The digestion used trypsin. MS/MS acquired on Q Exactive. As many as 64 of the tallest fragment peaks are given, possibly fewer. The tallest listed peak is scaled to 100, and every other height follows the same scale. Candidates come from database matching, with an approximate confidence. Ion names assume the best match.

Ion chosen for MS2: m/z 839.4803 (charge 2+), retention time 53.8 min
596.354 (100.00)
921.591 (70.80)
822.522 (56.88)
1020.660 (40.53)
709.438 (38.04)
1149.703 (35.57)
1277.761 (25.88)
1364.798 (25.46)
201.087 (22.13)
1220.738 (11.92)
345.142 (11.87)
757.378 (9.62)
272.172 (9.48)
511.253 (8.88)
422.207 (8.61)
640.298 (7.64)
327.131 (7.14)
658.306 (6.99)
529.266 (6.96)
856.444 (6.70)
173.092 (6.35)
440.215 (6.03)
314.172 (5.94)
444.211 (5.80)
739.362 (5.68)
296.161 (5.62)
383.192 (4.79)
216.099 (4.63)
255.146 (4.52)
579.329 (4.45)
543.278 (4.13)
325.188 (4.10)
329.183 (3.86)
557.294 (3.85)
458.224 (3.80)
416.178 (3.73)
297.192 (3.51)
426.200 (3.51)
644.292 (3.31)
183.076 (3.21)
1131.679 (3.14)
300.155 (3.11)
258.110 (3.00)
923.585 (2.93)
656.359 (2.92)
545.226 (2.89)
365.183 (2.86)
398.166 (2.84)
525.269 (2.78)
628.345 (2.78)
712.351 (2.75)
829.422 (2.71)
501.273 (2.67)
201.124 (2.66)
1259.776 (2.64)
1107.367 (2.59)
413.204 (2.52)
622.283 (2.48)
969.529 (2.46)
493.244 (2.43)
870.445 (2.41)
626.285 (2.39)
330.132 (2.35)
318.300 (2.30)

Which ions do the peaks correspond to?
272.17: y2, 596.35: y6, 709.44: y7, 822.52: y8, 921.59: y9, 1020.66: y10, 1149.70: y11, 1220.74: y12, 1277.76: y13, 1364.80: y14, 201.09: b2, 314.17: b3, 458.22: b5, 529.27: b6, 658.31: b7, 757.38: b8, 856.44: b9, 969.53: b10, 255.15: y2-NH3, 579.33: y6-NH3, 183.08: b2-H2O, 296.16: b3-H2O, 383.19: b4-H2O, 440.22: b5-H2O, 511.25: b6-H2O, 640.30: b7-H2O, 739.36: b8-H2O, 173.09: a2, 201.12: internal-LS, 216.10: internal-SGA, 258.11: internal-GAE, 300.16: internal-AEV, 325.19: internal-PAGV, 329.18: internal-ALSG, 345.14: internal-SGAE

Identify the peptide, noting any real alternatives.
EALSGAEVVLIPAGVPR
Confidence: firm, 99%

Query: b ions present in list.
b2, b3, b5, b6, b7, b8, b9 and b10.